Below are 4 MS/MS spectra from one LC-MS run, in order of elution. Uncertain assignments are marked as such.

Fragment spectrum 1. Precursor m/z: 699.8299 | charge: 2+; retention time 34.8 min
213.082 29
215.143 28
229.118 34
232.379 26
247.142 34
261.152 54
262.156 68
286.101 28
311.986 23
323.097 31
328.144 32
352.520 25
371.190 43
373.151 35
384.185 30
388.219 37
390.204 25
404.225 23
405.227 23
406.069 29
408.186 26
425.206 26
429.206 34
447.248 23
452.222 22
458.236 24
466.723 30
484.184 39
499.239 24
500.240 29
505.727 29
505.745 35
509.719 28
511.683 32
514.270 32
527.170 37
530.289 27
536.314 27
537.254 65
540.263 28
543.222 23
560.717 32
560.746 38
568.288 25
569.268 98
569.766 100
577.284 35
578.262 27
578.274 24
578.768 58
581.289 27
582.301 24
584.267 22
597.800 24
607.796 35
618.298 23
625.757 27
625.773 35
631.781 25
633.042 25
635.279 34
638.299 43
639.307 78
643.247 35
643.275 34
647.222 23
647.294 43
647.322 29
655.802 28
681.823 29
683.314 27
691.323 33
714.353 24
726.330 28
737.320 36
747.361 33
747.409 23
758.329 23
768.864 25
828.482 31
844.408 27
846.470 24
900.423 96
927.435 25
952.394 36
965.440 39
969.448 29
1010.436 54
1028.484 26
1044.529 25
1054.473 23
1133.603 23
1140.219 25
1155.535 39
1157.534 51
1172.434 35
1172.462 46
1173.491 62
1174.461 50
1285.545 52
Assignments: none
Assignment: none found

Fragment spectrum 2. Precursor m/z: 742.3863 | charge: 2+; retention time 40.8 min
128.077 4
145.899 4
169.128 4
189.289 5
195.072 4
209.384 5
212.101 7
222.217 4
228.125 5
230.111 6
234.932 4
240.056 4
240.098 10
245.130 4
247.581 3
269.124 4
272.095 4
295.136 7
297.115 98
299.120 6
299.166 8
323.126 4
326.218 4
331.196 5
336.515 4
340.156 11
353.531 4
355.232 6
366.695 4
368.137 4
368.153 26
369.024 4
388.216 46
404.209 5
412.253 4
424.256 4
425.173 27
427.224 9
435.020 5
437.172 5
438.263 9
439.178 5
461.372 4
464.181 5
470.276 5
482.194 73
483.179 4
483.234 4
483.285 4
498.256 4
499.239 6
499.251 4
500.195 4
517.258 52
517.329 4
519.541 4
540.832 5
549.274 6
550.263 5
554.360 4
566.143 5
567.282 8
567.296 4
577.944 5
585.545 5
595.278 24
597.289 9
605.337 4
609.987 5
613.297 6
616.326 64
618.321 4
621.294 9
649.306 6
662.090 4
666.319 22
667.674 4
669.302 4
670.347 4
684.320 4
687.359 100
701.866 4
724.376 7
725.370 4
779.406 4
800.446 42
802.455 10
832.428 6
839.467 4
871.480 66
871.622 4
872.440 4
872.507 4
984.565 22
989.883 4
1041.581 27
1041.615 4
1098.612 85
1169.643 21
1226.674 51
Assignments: 331.196 = y3 +PSK, 388.216 = y4 +G, 517.258 = y5 +E, 616.326 = y6 +V, 687.359 = y7 +A, 800.446 = y8 +I, 871.480 = y9 +A, 984.565 = y10 +L, 1041.581 = y11 +G, 1098.612 = y12 +G, 1169.643 = y13 +A, 1226.674 = y14 +G, 613.297 = b7, 684.320 = b8 +A, 499.251 = y5-H2O, 670.347 = y7-NH3, 240.098 = b2-H2O, 297.115 = b3-H2O, 368.153 = b4-H2O, 425.173 = b5-H2O, 482.194 = b6-H2O, 595.278 = b7-H2O, 666.319 = b8-H2O, 779.406 = b9-H2O, 230.111 = a2, 355.232 = internal-GLAI
Assignment: E(cam)AGAGGLAIAVEGPSK
Estimated probability: 0.35
Also possible: (cam)-EAGAGGLAIAVEGPSK (0.05)
Positional isomers that this scan does not fully resolve.

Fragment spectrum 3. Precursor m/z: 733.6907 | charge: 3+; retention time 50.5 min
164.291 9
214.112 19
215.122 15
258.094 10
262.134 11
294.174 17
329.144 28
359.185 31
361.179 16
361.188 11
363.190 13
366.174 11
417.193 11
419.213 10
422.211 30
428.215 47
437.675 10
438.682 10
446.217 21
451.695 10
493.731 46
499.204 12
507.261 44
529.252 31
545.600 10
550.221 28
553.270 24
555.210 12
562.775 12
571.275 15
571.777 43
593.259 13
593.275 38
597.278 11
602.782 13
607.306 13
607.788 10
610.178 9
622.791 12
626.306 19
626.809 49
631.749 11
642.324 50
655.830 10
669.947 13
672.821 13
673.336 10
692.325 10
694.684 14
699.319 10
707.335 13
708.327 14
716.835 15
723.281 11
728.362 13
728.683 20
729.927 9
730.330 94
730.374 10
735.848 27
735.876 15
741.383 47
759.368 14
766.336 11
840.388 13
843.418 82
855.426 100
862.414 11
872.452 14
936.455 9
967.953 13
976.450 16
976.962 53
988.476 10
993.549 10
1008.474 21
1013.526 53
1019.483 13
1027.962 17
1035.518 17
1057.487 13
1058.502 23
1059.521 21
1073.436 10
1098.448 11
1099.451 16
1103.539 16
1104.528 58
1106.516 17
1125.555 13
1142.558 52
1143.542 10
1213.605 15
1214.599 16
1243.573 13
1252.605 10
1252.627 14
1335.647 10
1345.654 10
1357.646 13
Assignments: 593.275 = y5, 730.330 = y6 +H, 843.418 = y7 +I, 422.211 = y7^2, 1013.526 = y9 +GI, 507.261 = y9^2, 1142.558 = y10 +E, 571.777 = y10^2, 1213.605 = y11 +A, 607.306 = y11^2, 672.821 = y12^2 +M, 571.275 = b4, 642.324 = b5 +A, 741.383 = b6 +V, 855.426 = b7 +N, 428.215 = b7^2, 493.731 = b8^2 +M, 1057.487 = b9 +A, 529.252 = b9^2, 1243.573 = b11 +EG, 976.450 = b17^2, 359.185 = y3-H2O, 1125.555 = y10-NH3, 562.775 = y10-H2O^2, 553.270 = b4-H2O, 419.213 = b7-H2O^2, 967.953 = b17-NH3^2, 366.174 = internal-IHD, 1214.599 = y11 13C
Assignment: E(cam)RVEAVNMAEGIIHDTETK
Estimated probability: 0.35
Also possible: ERVE(cam)AVNMAEGIIHDTETK (0.30); (cam)-ERVEAVNMAEGIIHDTETK (0.05)
Positional isomers that this scan does not fully resolve.

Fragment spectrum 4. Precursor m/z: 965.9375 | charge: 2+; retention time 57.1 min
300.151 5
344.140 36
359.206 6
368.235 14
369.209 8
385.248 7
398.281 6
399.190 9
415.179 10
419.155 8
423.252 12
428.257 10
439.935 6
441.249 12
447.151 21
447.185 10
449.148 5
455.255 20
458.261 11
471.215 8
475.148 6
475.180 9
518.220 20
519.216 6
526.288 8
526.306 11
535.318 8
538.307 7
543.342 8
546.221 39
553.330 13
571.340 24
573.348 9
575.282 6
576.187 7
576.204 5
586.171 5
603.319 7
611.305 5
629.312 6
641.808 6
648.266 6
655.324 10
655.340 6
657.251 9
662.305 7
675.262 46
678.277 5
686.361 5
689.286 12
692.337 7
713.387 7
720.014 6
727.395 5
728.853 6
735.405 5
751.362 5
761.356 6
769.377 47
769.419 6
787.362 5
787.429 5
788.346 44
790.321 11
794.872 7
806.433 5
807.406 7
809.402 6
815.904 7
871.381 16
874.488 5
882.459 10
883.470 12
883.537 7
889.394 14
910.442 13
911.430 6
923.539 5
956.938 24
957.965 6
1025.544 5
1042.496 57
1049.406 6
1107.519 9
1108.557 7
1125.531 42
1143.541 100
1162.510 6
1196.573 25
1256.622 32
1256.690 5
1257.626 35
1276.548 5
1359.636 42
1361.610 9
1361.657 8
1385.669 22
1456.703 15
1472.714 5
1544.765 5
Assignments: 455.255 = y4, 655.340 = y6 +EA, 769.377 = y7 +N, 882.459 = y8 +L, 1042.496 = y9 +C(cam), 1143.541 = y10 +T, 1256.622 = y11 +L, 1385.669 = y12 +E, 1456.703 = y13 +A, 728.853 = y13^2, 344.140 = b3 +VED, 475.180 = b4 +M, 546.221 = b5 +A, 675.262 = b6 +E, 788.346 = b7 +L, 889.394 = b8 +T, 1162.510 = b10 +C(cam)L, 1276.548 = b11 +N, 751.362 = y7-H2O, 1125.531 = y10-H2O, 657.251 = b6-H2O, 871.381 = b8-H2O, 447.185 = a4, 956.938 = parent-H2O^2, 447.151 = internal-EDMA, 1257.626 = y11 13C
Assignment: VEDMAELTC(cam)LNEASVLH
Estimated probability: 0.99
Chemical formula: C80H131N21O30S2; Theoretical neutral mass: 1929.8812 Da; Explained intensity: 52%; Termini: one end was not made by the enzyme; Residues whose order the peaks leave open: V1-D3, E12-A13, S14-H17

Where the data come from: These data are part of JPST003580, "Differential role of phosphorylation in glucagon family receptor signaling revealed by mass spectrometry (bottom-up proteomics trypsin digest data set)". The sample comes from Homo sapiens. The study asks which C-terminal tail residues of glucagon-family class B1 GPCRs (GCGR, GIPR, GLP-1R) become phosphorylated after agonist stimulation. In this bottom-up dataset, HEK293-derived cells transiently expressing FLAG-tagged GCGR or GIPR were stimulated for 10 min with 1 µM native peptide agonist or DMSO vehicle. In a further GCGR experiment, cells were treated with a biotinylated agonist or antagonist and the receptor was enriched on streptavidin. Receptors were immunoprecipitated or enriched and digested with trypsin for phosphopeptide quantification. The sample: strain: FreeStyle 293-F; material: cells; treatment: vehicle (DMSO); time: 10 min. Proteins were subjected to digestion with trypsin.